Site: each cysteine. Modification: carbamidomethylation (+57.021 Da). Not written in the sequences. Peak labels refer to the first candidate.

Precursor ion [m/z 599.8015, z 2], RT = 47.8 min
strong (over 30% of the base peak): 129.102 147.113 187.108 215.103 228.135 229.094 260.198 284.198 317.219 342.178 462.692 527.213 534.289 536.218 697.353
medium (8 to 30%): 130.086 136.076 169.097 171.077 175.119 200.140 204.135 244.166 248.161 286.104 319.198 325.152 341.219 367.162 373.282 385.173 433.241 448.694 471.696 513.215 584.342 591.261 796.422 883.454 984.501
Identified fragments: y1-H2O 129.102 | y1-NH3 130.086 | imm(Y) 136.076 | y1 147.113 | a2 187.108 | b2 215.103 | y2 248.161 | y3 319.198 | b4-H2O 385.173 | y4 433.241 | y5 534.289 | y6 697.353 | y7 796.422 | y8 883.454 | y9 984.501
Proposed sequence: VDTSVYTNATK, 0.99
Mass error: +0.6 ppm
Protein match: Outer membrane autotransporter barrel domain protein (HMPREF0397_1639, D5REK4)
Species: Fusobacterium nucleatum
Neutral mass: 1197.588 Da
Residues the ladder does not order: V1-D2

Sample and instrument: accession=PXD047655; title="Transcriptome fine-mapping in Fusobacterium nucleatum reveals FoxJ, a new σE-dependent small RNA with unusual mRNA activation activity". Origin (species): Fusobacterium nucleatum subsp. nucleatum ATCC 23726. The protease here was trypsin. The fragmentation method was HCD, and the measurements were made on Orbitrap Fusion.